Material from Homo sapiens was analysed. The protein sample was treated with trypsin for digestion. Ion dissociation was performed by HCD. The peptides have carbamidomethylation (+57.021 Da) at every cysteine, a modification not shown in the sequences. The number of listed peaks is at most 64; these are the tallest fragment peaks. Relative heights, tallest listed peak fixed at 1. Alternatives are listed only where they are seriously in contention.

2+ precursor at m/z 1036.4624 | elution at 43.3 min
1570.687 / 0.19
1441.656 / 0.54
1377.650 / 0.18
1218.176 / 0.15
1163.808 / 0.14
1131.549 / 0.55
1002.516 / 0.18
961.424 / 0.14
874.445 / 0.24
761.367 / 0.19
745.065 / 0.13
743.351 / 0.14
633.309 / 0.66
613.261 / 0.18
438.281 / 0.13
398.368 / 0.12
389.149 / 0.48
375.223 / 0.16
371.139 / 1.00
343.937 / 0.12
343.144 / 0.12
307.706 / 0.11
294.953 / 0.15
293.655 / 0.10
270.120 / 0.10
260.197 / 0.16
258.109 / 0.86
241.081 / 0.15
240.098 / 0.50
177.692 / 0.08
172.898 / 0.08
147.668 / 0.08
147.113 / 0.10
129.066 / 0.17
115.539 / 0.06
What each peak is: 147.11 [y1], 240.10 [b2-H2O], 241.08 [b2-NH3], 258.11 [b2], 260.20 [y2], 371.14 [b3-H2O], 375.22 [y3], 389.15 [b3], 613.26 [b5-H2O], 633.31 [y5], 743.35 [y6-H2O], 761.37 [y6], 874.45 [y7], 1002.52 [y8], 1131.55 [y9], 1377.65 [y11-CH4SO], 1441.66 [y11], 1570.69 [y12]
Proposed peptides:
  EQMLEYM[Oxidation]EQLQEEDLK (almost certain)
Formula: C87H138N20O34S2
Protein match: Cilia- and flagella-associated protein 45 (CFAP45, Q9UL16)
Position in protein: 284-299
Measured neutral mass: 2070.910 Da
Order taken from the database: E1-Q2, Y6-M7